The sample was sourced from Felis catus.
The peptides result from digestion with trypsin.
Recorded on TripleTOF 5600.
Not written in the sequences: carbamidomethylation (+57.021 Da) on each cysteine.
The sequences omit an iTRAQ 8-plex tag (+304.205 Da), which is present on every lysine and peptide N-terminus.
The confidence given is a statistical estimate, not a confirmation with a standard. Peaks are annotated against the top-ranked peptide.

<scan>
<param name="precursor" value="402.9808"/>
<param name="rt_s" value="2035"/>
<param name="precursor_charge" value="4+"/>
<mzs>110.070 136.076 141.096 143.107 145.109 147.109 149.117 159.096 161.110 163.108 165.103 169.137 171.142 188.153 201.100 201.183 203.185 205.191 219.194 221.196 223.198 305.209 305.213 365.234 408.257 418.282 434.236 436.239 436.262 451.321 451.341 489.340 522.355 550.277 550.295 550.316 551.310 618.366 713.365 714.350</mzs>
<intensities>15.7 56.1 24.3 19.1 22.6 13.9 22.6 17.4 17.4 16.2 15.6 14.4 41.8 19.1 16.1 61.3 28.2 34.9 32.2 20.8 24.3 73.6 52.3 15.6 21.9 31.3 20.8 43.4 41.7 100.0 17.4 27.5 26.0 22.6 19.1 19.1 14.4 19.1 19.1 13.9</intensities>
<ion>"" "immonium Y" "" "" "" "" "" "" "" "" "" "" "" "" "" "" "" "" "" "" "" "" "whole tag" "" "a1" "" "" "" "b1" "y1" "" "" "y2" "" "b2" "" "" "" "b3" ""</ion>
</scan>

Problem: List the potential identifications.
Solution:
1. MNYFQVAK | 0.98

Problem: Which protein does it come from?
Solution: Ubiquitin carboxyl-terminal hydrolase 7 (USP7, A0ABI7WNU8), residues 822 to 829.

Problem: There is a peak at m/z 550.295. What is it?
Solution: m/z 550.295 represents b2, namely the first 2 residues (MN), charge 1+.